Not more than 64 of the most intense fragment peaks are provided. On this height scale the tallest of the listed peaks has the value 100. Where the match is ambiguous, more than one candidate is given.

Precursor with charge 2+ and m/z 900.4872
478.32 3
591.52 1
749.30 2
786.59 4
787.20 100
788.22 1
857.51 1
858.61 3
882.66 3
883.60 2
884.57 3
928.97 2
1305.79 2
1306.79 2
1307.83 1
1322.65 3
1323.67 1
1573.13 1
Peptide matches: {"NLPPQEQMISALPDIK[Label:13C(6)]": "90%"}
Error: +0.2 ppm
Explained intensity: 80%
Taxon: Mus musculus
Observed mass: 1798.960 Da
Residues whose order the peaks leave open: N1-L2, P3-A11, P13-K16
Fragment assignments: y4 at 478.32; y5 at 591.52; y14++ at 787.20; b12 at 1322.65; b12 isotope at 1323.67

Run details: Sample: Mus musculus. Experimental condition: strain: TtT/GF; material: cultured cells; silac mix: vehicle (light) and SB431542 TGFβ receptor I inhibitor (heavy); fraction: fraction 4. Digestion: trypsin. Measured on LTQ Orbitrap. The fragment scans are low resolution (about ±0.5 m/z).